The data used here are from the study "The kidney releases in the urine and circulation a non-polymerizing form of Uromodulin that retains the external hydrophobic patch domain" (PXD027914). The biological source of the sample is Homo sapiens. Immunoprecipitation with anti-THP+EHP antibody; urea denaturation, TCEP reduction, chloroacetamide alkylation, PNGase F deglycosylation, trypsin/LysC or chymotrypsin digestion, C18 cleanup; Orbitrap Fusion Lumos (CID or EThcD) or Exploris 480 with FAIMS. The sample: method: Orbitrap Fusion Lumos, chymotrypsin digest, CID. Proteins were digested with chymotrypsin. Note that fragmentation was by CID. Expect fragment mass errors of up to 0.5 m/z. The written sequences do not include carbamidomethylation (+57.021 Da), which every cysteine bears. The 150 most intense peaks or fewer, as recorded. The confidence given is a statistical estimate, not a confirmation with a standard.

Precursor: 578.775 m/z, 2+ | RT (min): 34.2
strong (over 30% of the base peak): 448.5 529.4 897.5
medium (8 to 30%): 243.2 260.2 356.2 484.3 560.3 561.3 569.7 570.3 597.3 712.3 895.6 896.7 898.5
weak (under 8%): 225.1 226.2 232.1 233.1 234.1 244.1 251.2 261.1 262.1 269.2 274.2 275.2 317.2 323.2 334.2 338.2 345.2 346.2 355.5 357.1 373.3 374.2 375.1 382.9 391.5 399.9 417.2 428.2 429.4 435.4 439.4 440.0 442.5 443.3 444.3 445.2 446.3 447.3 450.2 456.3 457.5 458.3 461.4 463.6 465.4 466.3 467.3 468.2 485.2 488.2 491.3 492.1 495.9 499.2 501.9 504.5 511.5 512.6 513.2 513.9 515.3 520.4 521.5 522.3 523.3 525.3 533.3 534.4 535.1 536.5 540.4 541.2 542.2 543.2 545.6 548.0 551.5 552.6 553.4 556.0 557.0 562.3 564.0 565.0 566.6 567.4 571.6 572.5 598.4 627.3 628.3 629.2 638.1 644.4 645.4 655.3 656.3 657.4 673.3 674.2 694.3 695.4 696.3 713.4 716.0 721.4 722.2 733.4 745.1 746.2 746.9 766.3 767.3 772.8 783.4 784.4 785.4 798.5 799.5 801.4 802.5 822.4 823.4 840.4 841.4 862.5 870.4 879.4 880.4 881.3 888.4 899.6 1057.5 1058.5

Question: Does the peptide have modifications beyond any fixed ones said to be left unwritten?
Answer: Modifications to report: none.

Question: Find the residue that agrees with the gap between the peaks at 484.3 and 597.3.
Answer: The match is leucine or isoleucine (L/I): gap 113.0, residue mass 113.1.

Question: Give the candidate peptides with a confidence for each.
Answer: VCGQDLQSHL
Confidence: very strong, 99%

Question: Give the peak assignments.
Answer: 356.2: y3 | 484.3: y4 | 597.3: y5 | 712.3: y6 | 840.4: y7 | 897.5: y8 | 1057.5: y9 | 529.4: y9++ | 260.2: b2 | 317.2: b3 | 445.2: b4 | 560.3: b5 | 673.3: b6 | 801.4: b7 | 466.3: y4-H2O | 879.4: y8-H2O | 880.4: y8-NH3 | 232.1: a2 | 569.7: prec-H2O++ | 357.1: y3 isotope | 446.3: b4 isotope | 485.2: y4 isotope | 598.4: y5 isotope | 674.2: b6 isotope | 713.4: y6 isotope | 802.5: b7 isotope | 841.4: y7 isotope | 881.3: y8-NH3 isotope | 898.5: y8 isotope | 1058.5: y9 isotope

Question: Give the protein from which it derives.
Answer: Pro-epidermal growth factor (EGF, P01133), residues 329 to 338.

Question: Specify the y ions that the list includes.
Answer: y3, y4, y5, y6, y7, y8 and y9.

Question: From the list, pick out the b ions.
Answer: b2, b3, b4, b5, b6 and b7.

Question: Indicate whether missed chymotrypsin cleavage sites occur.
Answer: The chain stayed uncut after L6, which makes 1.